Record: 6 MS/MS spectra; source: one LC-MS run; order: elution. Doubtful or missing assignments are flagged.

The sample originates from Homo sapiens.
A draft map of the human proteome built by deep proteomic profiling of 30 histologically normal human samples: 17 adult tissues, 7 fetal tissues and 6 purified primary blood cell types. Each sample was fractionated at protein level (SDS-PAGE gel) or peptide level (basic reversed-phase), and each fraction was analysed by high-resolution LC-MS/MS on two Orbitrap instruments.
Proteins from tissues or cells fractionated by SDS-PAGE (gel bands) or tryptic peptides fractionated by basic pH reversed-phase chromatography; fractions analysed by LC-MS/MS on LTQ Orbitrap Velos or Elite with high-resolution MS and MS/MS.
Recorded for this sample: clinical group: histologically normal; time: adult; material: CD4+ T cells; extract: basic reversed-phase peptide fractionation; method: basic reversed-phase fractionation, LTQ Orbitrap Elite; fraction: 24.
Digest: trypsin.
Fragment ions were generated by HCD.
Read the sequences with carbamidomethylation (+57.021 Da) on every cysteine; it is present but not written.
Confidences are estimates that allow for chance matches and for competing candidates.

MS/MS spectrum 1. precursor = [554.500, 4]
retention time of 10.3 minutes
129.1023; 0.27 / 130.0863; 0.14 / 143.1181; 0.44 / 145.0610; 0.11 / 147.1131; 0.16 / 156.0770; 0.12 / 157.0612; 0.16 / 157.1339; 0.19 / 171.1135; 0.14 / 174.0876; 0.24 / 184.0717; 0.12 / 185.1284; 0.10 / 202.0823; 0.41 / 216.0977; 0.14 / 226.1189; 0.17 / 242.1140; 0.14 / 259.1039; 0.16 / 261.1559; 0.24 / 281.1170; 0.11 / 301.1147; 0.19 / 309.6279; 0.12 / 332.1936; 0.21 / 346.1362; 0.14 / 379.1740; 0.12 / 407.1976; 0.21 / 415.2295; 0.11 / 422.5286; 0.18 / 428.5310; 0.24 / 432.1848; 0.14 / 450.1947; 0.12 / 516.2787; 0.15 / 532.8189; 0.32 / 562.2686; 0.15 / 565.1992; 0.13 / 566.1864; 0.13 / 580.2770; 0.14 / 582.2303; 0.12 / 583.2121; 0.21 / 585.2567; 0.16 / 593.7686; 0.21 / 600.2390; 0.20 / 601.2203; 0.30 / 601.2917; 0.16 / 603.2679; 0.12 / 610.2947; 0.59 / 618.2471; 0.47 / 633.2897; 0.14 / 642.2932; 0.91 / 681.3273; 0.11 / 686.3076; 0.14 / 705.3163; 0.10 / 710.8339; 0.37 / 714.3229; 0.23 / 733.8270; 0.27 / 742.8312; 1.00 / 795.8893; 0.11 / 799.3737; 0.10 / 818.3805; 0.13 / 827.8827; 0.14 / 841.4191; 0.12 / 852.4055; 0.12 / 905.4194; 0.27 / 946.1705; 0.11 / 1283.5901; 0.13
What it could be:
1) NSGSSQGLGGSPGSHSHTTM(ox)ANK [0.99]
PTMs: oxidation on M20; Calculated monoisotopic mass: 2213.9720 Da; Intensity explained: 76%; Observed mass: 2213.971 Da
Identified fragments:
129.1023; 0.27 y_1-H2O / 130.0863; 0.14 y_1-NH3 / 143.1181; 0.44 int(GL-CO) / 145.0610; 0.11 int(SG) / 147.1131; 0.16 y_1 / 156.0770; 0.12 unknown / 157.0612; 0.16 unknown / 157.1339; 0.19 unknown / 171.1135; 0.14 int(GL) / 174.0876; 0.24 a_2 / 184.0717; 0.12 b_2-H2O / 185.1284; 0.10 unknown / 202.0823; 0.41 b_2 / 216.0977; 0.14 int(SQ) / 226.1189; 0.17 unknown / 242.1140; 0.14 int(GSP) / 259.1039; 0.16 b_3 / 261.1559; 0.24 y_2 / 281.1170; 0.11 unknown / 301.1147; 0.19 unknown / 309.6279; 0.12 unknown / 332.1936; 0.21 y_3 / 346.1362; 0.14 b_4 / 379.1740; 0.12 int(PGSH) / 407.1976; 0.21 unknown / 415.2295; 0.11 y_4-CH4SO / 422.5286; 0.18 unknown / 428.5310; 0.24 y_12^3 / 432.1848; 0.14 unknown / 450.1947; 0.12 unknown / 516.2787; 0.15 y_5-CH4SO / 532.8189; 0.32 unknown / 562.2686; 0.15 y_5-H2O / 565.1992; 0.13 unknown / 566.1864; 0.13 unknown / 580.2770; 0.14 y_5 / 582.2303; 0.12 unknown / 583.2121; 0.21 unknown / 585.2567; 0.16 y_11-NH3^2 / 593.7686; 0.21 y_11^2 / 600.2390; 0.20 b_7-H2O / 601.2203; 0.30 b_7-NH3 / 601.2917; 0.16 unknown / 603.2679; 0.12 int(PGSHSH) / 610.2947; 0.59 y_12-CH4SO^2 / 618.2471; 0.47 b_7 / 633.2897; 0.14 y_12-H2O^2 / 642.2932; 0.91 y_12^2 / 681.3273; 0.11 y_6 / 686.3076; 0.14 unknown / 705.3163; 0.10 y_14-H2O^2 / 710.8339; 0.37 y_15-CH4SO^2 / 714.3229; 0.23 y_14^2 / 733.8270; 0.27 y_15-H2O^2 / 742.8312; 1.00 y_15^2 / 795.8893; 0.11 y_17-CH4SO^2 / 799.3737; 0.10 y_16^2 / 818.3805; 0.13 y_7 / 827.8827; 0.14 y_17^2 / 841.4191; 0.12 y_8-CH4SO / 852.4055; 0.12 unknown / 905.4194; 0.27 y_8 / 946.1705; 0.11 unknown / 1283.5901; 0.13 y_12

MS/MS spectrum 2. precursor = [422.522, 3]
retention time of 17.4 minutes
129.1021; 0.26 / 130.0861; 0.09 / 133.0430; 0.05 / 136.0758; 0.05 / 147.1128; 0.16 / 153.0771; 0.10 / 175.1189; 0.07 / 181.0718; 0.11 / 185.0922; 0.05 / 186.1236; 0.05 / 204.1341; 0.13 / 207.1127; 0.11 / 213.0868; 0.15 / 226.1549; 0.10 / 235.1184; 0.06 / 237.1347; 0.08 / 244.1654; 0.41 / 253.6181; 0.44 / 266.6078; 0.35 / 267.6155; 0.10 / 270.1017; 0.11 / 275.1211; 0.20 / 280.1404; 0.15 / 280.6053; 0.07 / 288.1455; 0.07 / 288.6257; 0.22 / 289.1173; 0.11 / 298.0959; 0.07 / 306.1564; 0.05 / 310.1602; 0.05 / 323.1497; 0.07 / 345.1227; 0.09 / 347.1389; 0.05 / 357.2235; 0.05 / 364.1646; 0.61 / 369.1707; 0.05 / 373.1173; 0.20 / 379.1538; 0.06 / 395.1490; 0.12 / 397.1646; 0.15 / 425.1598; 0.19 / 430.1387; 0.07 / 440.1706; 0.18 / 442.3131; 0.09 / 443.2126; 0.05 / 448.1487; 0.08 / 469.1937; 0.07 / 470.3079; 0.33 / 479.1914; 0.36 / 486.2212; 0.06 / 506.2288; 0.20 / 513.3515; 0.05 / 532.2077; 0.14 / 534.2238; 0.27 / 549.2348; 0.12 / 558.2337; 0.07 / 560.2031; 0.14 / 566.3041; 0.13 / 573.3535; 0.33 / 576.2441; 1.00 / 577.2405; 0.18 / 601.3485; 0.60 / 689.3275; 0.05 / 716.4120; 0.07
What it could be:
1) (carb)-HVCHIPDCGK [0.99]
PTMs: carbamylation on the N-terminus; Calculated monoisotopic mass: 1264.5441 Da; Intensity explained: 40%; Taxon: Homo sapiens; Observed mass: 1264.544 Da
Identified fragments:
129.1021; 0.26 y_1-H2O / 130.0861; 0.09 y_1-NH3 / 133.0430; 0.05 imm(C(cam)) / 136.0758; 0.05 unknown / 147.1128; 0.16 y_1 / 153.0771; 0.10 a_1 / 175.1189; 0.07 unknown / 181.0718; 0.11 b_1 / 185.0922; 0.05 unknown / 186.1236; 0.05 y_2-H2O / 204.1341; 0.13 y_2 / 207.1127; 0.11 unknown / 213.0868; 0.15 unknown / 226.1549; 0.10 unknown / 235.1184; 0.06 unknown / 237.1347; 0.08 unknown / 244.1654; 0.41 unknown / 253.6181; 0.44 unknown / 266.6078; 0.35 unknown / 267.6155; 0.10 unknown / 270.1017; 0.11 unknown / 275.1211; 0.20 unknown / 280.1404; 0.15 b_2 / 280.6053; 0.07 unknown / 288.1455; 0.07 unknown / 288.6257; 0.22 y_5^2 / 289.1173; 0.11 b_4^2 / 298.0959; 0.07 unknown / 306.1564; 0.05 unknown / 310.1602; 0.05 unknown / 323.1497; 0.07 unknown / 345.1227; 0.09 unknown / 347.1389; 0.05 y_3-NH3 / 357.2235; 0.05 unknown / 364.1646; 0.61 y_3 / 369.1707; 0.05 unknown / 373.1173; 0.20 int(PDC) / 379.1538; 0.06 unknown / 395.1490; 0.12 unknown / 397.1646; 0.15 int(VCH) / 425.1598; 0.19 unknown / 430.1387; 0.07 int(PDCG) / 440.1706; 0.18 b_3 / 442.3131; 0.09 unknown / 443.2126; 0.05 unknown / 448.1487; 0.08 unknown / 469.1937; 0.07 unknown / 470.3079; 0.33 unknown / 479.1914; 0.36 y_4 / 486.2212; 0.06 unknown / 506.2288; 0.20 unknown / 513.3515; 0.05 unknown / 532.2077; 0.14 unknown / 534.2238; 0.27 unknown / 549.2348; 0.12 unknown / 558.2337; 0.07 y_5-H2O / 560.2031; 0.14 unknown / 566.3041; 0.13 unknown / 573.3535; 0.33 unknown / 576.2441; 1.00 y_5 / 577.2405; 0.18 unknown / 601.3485; 0.60 unknown / 689.3275; 0.05 y_6 / 716.4120; 0.07 unknown

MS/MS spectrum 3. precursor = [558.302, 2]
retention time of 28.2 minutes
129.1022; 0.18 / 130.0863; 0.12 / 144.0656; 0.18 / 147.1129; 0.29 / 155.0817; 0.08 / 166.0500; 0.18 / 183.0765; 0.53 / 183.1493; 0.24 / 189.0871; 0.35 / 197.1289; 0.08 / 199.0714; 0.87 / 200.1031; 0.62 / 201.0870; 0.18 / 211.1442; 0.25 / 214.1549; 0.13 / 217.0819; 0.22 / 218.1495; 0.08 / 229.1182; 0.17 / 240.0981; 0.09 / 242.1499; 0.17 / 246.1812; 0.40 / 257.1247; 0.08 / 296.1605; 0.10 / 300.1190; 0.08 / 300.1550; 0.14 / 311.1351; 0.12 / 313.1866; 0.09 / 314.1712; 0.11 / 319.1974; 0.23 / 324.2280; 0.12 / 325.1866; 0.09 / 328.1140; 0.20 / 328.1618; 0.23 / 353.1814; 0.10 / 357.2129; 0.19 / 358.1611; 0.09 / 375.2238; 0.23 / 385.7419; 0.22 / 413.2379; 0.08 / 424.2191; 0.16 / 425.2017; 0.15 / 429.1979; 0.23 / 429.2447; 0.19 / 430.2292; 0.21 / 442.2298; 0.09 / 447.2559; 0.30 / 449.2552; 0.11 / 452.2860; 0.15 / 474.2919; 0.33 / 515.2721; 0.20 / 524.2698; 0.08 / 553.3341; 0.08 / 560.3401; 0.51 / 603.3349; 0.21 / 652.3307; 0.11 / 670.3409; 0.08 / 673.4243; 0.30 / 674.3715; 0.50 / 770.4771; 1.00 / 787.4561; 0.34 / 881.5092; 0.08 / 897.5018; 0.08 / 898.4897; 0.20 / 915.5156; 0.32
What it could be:
1) AQQLAEVEVK selected as M+1 [0.55]
2) AQ(deam)QLAEVEVK [0.35]
Deamidation and a 13C precursor both add about 1 Da.
Taxon: Homo sapiens; Observed mass: 1114.589 Da (M+1 peak)
Identified fragments for the first candidate:
129.1022; 0.18 y_1-H2O / 130.0863; 0.12 y_1-NH3 / 144.0656; 0.18 unknown / 147.1129; 0.29 y_1 / 155.0817; 0.08 unknown / 166.0500; 0.18 unknown / 183.0765; 0.53 b_2-NH3 / 183.1493; 0.24 unknown / 189.0871; 0.35 unknown / 197.1289; 0.08 unknown / 199.0714; 0.87 unknown / 200.1031; 0.62 b_2 / 201.0870; 0.18 unknown / 211.1442; 0.25 unknown / 214.1549; 0.13 unknown / 217.0819; 0.22 unknown / 218.1495; 0.08 unknown / 229.1182; 0.17 unknown / 240.0981; 0.09 unknown / 242.1499; 0.17 unknown / 246.1812; 0.40 y_2 / 257.1247; 0.08 unknown / 296.1605; 0.10 int(LAE-H2O) / 300.1190; 0.08 unknown / 300.1550; 0.14 int(AEV) / 311.1351; 0.12 b_3-NH3 / 313.1866; 0.09 int(QLA) / 314.1712; 0.11 int(LAE) / 319.1974; 0.23 unknown / 324.2280; 0.12 unknown / 325.1866; 0.09 unknown / 328.1140; 0.20 unknown / 328.1618; 0.23 b_3 / 353.1814; 0.10 unknown / 357.2129; 0.19 y_3-H2O / 358.1611; 0.09 int(EVE) / 375.2238; 0.23 y_3 / 385.7419; 0.22 unknown / 413.2379; 0.08 int(LAEV) / 424.2191; 0.16 b_4-NH3 / 425.2017; 0.15 unknown / 429.1979; 0.23 int(AEVE) / 429.2447; 0.19 unknown / 430.2292; 0.21 unknown / 442.2298; 0.09 int(QLAE) / 447.2559; 0.30 unknown / 449.2552; 0.11 y_8-H2O^2 / 452.2860; 0.15 unknown / 474.2919; 0.33 y_4 / 515.2721; 0.20 unknown / 524.2698; 0.08 unknown / 553.3341; 0.08 unknown / 560.3401; 0.51 unknown / 603.3349; 0.21 y_5 / 652.3307; 0.11 unknown / 670.3409; 0.08 unknown / 673.4243; 0.30 unknown / 674.3715; 0.50 y_6 / 770.4771; 1.00 unknown / 787.4561; 0.34 y_7 / 881.5092; 0.08 unknown / 897.5018; 0.08 y_8-H2O / 898.4897; 0.20 y_8-NH3 / 915.5156; 0.32 y_8

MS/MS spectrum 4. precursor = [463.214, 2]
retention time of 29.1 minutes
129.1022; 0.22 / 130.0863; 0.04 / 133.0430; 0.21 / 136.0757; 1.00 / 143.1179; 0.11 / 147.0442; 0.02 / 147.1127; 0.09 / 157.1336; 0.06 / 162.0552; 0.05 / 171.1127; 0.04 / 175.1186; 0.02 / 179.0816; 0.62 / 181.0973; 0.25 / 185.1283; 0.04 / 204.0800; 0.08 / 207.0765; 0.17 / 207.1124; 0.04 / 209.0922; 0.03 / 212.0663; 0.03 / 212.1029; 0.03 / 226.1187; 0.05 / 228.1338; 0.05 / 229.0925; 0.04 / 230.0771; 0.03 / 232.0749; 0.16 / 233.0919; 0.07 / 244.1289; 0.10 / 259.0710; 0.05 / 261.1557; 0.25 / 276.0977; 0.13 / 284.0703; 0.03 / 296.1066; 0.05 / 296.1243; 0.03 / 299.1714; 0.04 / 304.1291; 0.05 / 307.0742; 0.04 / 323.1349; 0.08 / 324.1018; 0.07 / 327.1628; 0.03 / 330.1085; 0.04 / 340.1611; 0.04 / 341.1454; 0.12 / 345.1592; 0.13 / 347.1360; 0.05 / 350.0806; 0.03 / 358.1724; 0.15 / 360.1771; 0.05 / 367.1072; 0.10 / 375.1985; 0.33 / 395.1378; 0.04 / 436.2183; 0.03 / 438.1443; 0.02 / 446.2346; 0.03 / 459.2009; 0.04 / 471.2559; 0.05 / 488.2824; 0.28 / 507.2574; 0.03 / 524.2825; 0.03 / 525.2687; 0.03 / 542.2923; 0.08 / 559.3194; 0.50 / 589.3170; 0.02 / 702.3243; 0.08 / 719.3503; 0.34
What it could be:
1) (carb)-YCALNNK [0.99]
PTMs: carbamylation on the N-terminus; Calculated monoisotopic mass: 924.4124 Da; Intensity explained: 75%; Taxon: Homo sapiens; Observed mass: 924.413 Da
Identified fragments:
129.1022; 0.22 y_1-H2O / 130.0863; 0.04 y_1-NH3 / 133.0430; 0.21 imm(C(cam)) / 136.0757; 1.00 imm(Y) / 143.1179; 0.11 unknown / 147.0442; 0.02 unknown / 147.1127; 0.09 y_1 / 157.1336; 0.06 int(AL-CO) / 162.0552; 0.05 unknown / 171.1127; 0.04 unknown / 175.1186; 0.02 unknown / 179.0816; 0.62 a_1 / 181.0973; 0.25 unknown / 185.1283; 0.04 int(AL) / 204.0800; 0.08 int(CA-CO) / 207.0765; 0.17 b_1 / 207.1124; 0.04 unknown / 209.0922; 0.03 unknown / 212.0663; 0.03 unknown / 212.1029; 0.03 unknown / 226.1187; 0.05 unknown / 228.1338; 0.05 int(LN) / 229.0925; 0.04 int(NN) / 230.0771; 0.03 unknown / 232.0749; 0.16 int(CA) / 233.0919; 0.07 unknown / 244.1289; 0.10 y_2-NH3 / 259.0710; 0.05 unknown / 261.1557; 0.25 y_2 / 276.0977; 0.13 unknown / 284.0703; 0.03 unknown / 296.1066; 0.05 unknown / 296.1243; 0.03 unknown / 299.1714; 0.04 int(ALN) / 304.1291; 0.05 unknown / 307.0742; 0.04 unknown / 323.1349; 0.08 unknown / 324.1018; 0.07 unknown / 327.1628; 0.03 unknown / 330.1085; 0.04 unknown / 340.1611; 0.04 unknown / 341.1454; 0.12 unknown / 345.1592; 0.13 int(CAL) / 347.1360; 0.05 unknown / 350.0806; 0.03 unknown / 358.1724; 0.15 y_3-NH3 / 360.1771; 0.05 y_6^2 / 367.1072; 0.10 b_2 / 375.1985; 0.33 y_3 / 395.1378; 0.04 unknown / 436.2183; 0.03 unknown / 438.1443; 0.02 b_3 / 446.2346; 0.03 unknown / 459.2009; 0.04 int(CALN) / 471.2559; 0.05 y_4-NH3 / 488.2824; 0.28 y_4 / 507.2574; 0.03 unknown / 524.2825; 0.03 unknown / 525.2687; 0.03 unknown / 542.2923; 0.08 y_5-NH3 / 559.3194; 0.50 y_5 / 589.3170; 0.02 unknown / 702.3243; 0.08 y_6-NH3 / 719.3503; 0.34 y_6

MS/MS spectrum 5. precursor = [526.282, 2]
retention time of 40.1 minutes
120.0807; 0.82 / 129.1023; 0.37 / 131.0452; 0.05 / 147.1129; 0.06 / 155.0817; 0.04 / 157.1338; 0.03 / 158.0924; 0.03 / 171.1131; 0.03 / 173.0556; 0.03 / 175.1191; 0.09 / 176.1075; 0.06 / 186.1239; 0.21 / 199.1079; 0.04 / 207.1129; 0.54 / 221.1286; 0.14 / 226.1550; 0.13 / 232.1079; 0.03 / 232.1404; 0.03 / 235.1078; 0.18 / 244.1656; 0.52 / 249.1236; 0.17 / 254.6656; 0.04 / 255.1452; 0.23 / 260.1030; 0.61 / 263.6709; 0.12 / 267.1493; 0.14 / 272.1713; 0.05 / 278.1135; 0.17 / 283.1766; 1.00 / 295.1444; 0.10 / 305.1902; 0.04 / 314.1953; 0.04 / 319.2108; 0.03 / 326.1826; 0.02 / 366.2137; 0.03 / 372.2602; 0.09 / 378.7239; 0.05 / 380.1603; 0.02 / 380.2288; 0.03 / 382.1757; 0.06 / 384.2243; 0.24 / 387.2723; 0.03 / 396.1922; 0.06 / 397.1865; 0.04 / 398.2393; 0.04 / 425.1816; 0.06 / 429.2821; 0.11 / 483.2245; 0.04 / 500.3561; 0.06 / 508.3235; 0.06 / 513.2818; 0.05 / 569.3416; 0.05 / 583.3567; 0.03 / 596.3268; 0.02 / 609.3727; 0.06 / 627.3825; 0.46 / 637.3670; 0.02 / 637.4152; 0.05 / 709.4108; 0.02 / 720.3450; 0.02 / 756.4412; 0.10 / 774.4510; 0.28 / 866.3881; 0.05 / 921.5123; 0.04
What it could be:
1) (carb)-SFFTPGKPK [0.99]
PTMs: carbamylation on the N-terminus; Calculated monoisotopic mass: 1050.5498 Da; Intensity explained: 76%; Taxon: Homo sapiens; Observed mass: 1050.549 Da
Identified fragments:
120.0807; 0.82 imm(F) / 129.1023; 0.37 y_1-H2O / 131.0452; 0.05 b_1 / 147.1129; 0.06 y_1 / 155.0817; 0.04 int(PG) / 157.1338; 0.03 unknown / 158.0924; 0.03 unknown / 171.1131; 0.03 int(TP-CO) / 173.0556; 0.03 unknown / 175.1191; 0.09 unknown / 176.1075; 0.06 unknown / 186.1239; 0.21 int(GK) / 199.1079; 0.04 int(TP) / 207.1129; 0.54 unknown / 221.1286; 0.14 int(FT-CO) / 226.1550; 0.13 y_2-H2O / 232.1079; 0.03 unknown / 232.1404; 0.03 unknown / 235.1078; 0.18 unknown / 244.1656; 0.52 y_2 / 249.1236; 0.17 int(FT) / 254.6656; 0.04 unknown / 255.1452; 0.23 unknown / 260.1030; 0.61 b_2-H2O / 263.6709; 0.12 y_5^2 / 267.1493; 0.14 int(FF-CO) / 272.1713; 0.05 unknown / 278.1135; 0.17 b_2 / 283.1766; 1.00 int(PGK) / 295.1444; 0.10 int(FF) / 305.1902; 0.04 y_6-H2O^2 / 314.1953; 0.04 y_6^2 / 319.2108; 0.03 unknown / 326.1826; 0.02 unknown / 366.2137; 0.03 unknown / 372.2602; 0.09 y_3 / 378.7239; 0.05 y_7-H2O^2 / 380.1603; 0.02 unknown / 380.2288; 0.03 int(PGKP) / 382.1757; 0.06 unknown / 384.2243; 0.24 int(TPGK) / 387.2723; 0.03 unknown / 396.1922; 0.06 b_7-NH3^2 / 397.1865; 0.04 a_3 / 398.2393; 0.04 unknown / 425.1816; 0.06 b_3 / 429.2821; 0.11 y_4 / 483.2245; 0.04 unknown / 500.3561; 0.06 unknown / 508.3235; 0.06 unknown / 513.2818; 0.05 unknown / 569.3416; 0.05 unknown / 583.3567; 0.03 unknown / 596.3268; 0.02 unknown / 609.3727; 0.06 y_6-H2O / 627.3825; 0.46 y_6 / 637.3670; 0.02 unknown / 637.4152; 0.05 unknown / 709.4108; 0.02 unknown / 720.3450; 0.02 unknown / 756.4412; 0.10 y_7-H2O / 774.4510; 0.28 y_7 / 866.3881; 0.05 unknown / 921.5123; 0.04 y_8

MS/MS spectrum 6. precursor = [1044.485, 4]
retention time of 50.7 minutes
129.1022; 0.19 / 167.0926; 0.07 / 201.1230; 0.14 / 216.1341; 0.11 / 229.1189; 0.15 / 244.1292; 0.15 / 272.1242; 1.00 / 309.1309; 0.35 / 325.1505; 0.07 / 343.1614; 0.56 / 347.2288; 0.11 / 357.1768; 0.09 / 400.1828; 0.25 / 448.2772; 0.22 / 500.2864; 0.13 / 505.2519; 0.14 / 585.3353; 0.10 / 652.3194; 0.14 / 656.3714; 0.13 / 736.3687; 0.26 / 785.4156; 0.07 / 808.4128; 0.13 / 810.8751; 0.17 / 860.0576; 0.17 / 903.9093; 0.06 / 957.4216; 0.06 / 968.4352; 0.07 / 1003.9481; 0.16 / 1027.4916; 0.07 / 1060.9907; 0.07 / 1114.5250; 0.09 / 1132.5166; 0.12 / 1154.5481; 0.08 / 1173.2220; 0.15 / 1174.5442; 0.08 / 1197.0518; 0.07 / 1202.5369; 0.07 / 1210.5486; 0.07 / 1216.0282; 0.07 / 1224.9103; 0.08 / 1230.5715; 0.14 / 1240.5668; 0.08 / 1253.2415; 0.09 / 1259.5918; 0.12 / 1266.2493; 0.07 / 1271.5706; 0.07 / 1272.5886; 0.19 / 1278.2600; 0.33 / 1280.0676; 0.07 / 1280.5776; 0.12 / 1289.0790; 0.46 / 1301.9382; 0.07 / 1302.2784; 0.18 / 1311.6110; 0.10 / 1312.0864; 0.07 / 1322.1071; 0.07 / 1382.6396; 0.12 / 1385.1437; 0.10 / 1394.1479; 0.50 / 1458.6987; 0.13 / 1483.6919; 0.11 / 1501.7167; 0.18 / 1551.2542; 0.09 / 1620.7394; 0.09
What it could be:
1) (carb)-DIAGSGDGTQEVSKPLPSEGSLAEADHTAHEEMEAHTTVK [0.99]
PTMs: carbamylation on the N-terminus; Calculated monoisotopic mass: 4173.9033 Da; Intensity explained: 68%; Taxon: Homo sapiens; Observed mass: 4173.911 Da
Identified fragments:
129.1022; 0.19 y_1-H2O / 167.0926; 0.07 unknown / 201.1230; 0.14 int(SL) / 216.1341; 0.11 int(SK) / 229.1189; 0.15 int(EV) / 244.1292; 0.15 a_2 / 272.1242; 1.00 b_2 / 309.1309; 0.35 unknown / 325.1505; 0.07 b_3-H2O / 343.1614; 0.56 b_3 / 347.2288; 0.11 y_3 / 357.1768; 0.09 int(QEV) / 400.1828; 0.25 b_4 / 448.2772; 0.22 y_4 / 500.2864; 0.13 unknown / 505.2519; 0.14 unknown / 585.3353; 0.10 y_5 / 652.3194; 0.14 unknown / 656.3714; 0.13 y_6 / 736.3687; 0.26 unknown / 785.4156; 0.07 y_7 / 808.4128; 0.13 unknown / 810.8751; 0.17 y_14^2 / 860.0576; 0.17 unknown / 903.9093; 0.06 y_16^2 / 957.4216; 0.06 unknown / 968.4352; 0.07 y_17^2 / 1003.9481; 0.16 y_18^2 / 1027.4916; 0.07 y_9-H2O / 1060.9907; 0.07 unknown / 1114.5250; 0.09 unknown / 1132.5166; 0.12 y_21^2 / 1154.5481; 0.08 unknown / 1173.2220; 0.15 unknown / 1174.5442; 0.08 y_10 / 1197.0518; 0.07 unknown / 1202.5369; 0.07 unknown / 1210.5486; 0.07 unknown / 1216.0282; 0.07 unknown / 1224.9103; 0.08 unknown / 1230.5715; 0.14 unknown / 1240.5668; 0.08 y_23^2 / 1253.2415; 0.09 unknown / 1259.5918; 0.12 unknown / 1266.2493; 0.07 unknown / 1271.5706; 0.07 unknown / 1272.5886; 0.19 unknown / 1278.2600; 0.33 y_37^3 / 1280.0676; 0.07 y_24-H2O^2 / 1280.5776; 0.12 y_24-NH3^2 / 1289.0790; 0.46 y_24^2 / 1301.9382; 0.07 y_38^3 / 1302.2784; 0.18 y_38^3 isotope / 1311.6110; 0.10 y_11 / 1312.0864; 0.07 unknown / 1322.1071; 0.07 unknown / 1382.6396; 0.12 y_12 / 1385.1437; 0.10 y_26-H2O^2 / 1394.1479; 0.50 y_26^2 / 1458.6987; 0.13 unknown / 1483.6919; 0.11 y_13 / 1501.7167; 0.18 y_28^2 / 1551.2542; 0.09 y_29^2 / 1620.7394; 0.09 y_14